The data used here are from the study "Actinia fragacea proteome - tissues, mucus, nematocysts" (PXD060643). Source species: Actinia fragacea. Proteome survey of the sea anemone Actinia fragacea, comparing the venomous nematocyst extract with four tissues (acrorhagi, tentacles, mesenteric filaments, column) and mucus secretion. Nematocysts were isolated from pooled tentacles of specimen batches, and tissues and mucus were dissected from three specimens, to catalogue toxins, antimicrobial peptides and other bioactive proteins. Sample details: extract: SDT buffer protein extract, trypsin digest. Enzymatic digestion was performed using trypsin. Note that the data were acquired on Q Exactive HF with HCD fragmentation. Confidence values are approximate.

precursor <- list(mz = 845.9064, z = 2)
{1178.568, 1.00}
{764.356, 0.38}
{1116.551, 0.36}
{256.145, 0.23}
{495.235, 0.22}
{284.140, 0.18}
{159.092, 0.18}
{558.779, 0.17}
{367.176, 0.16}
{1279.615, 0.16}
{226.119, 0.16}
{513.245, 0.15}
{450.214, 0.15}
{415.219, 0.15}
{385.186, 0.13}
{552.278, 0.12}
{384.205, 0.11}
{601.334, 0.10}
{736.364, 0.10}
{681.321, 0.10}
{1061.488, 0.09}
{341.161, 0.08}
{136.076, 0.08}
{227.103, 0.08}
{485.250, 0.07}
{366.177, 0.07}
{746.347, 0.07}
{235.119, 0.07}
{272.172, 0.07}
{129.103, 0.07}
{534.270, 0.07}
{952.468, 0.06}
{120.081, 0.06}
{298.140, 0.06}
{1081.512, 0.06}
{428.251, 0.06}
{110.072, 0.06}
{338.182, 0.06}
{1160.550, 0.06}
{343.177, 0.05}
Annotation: Imm-H at 110.072; Imm-W at 159.092; b(3) at 226.119; int PE at 227.103; int HP at 235.119; int PW-CO at 256.145; int PW at 284.140; int PEA at 298.140; int GPW at 341.161; int VEH at 366.177; int PWT-H2O at 367.176; int PWT at 385.186; y(4) at 415.219; a(5) at 485.250; b(5)-H2O at 495.235; b(5) at 513.245; y(5)-H2O at 534.270; y(5) at 552.278; y(6) at 681.321; y(9) at 952.468; y(10) at 1081.512; y(11)-H2O at 1160.550; y(11) at 1178.568; y(12) at 1279.615
Suggested sequence: AGPWTPEATVEHPEAV (prob. 0.99)
PTMs: none
Precursor error: -0.9 ppm
Matched intensity: 65%
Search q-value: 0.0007
Observed mass: 1689.798 Da
Specificity: one end was not made by the enzyme
Residues whose order the peaks leave open: A1-P3, A8-V10, P13-V16